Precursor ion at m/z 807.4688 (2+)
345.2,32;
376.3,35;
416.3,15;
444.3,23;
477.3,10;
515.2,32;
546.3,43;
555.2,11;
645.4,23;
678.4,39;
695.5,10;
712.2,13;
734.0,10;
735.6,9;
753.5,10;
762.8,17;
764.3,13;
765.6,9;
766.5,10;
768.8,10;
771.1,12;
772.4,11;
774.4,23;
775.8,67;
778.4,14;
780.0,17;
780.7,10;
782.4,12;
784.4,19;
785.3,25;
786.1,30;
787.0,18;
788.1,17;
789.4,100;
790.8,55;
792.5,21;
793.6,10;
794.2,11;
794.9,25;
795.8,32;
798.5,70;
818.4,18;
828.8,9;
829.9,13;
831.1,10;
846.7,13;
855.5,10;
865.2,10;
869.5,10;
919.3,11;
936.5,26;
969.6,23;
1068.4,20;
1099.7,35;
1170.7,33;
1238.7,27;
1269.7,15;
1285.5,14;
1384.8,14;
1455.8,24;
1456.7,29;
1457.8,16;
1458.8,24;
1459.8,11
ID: (+229.16)-DVAYQYVK(+42.01)K(+229.16)
Match probability: 99%
Modified residues: a TMT 6/10/11-plex tag on the N-terminus, acetylation on K8 and a TMT 6/10/11-plex tag on K9
Formula: C70[13C]8H122N14[15N]2O20
Theoretical neutral mass: 1612.9230 Da
Error: +0.0 ppm
Intensity explained: 44%
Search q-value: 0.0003
From protein: Single-stranded DNA-binding protein, mitochondrial (SSBP1, Q04837)
Taxon: Homo sapiens
Ion assignments:
ion	m/z
b1+	345.2
y1+	376.3
a2+	416.3
b2+	444.3
b3+	515.2
y2+	546.3
y3+	645.4
b4+	678.4
a5+	778.4
b5-NH3+	789.4
precursor-H2O++	798.5
y5+	936.5
b6+	969.6
b7+	1068.4
y6+	1099.7
y7+	1170.7
b8+	1238.7
y8+	1269.7

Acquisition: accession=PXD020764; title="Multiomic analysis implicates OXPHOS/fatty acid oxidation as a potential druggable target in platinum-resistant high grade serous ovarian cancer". Derived from Homo sapiens. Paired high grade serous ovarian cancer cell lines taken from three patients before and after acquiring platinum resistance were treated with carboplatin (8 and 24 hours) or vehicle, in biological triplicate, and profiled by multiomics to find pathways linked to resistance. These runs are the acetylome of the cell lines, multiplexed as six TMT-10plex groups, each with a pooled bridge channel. Sample conditions: material: cells; health: high grade serous ovarian cancer; extract: acetyl-lysine peptide enrichment (acetylome); multiplexed conditions: cell line pairs (platinum-sensitive and resistant), carboplatin 8 h, 24 h or vehicle, plus bridge channel. The proteins were cleaved with trypsin. The measurements used Orbitrap Fusion as the mass spectrometer and CID for fragmentation. Low-resolution MS/MS; allow 0.5 m/z on fragment masses.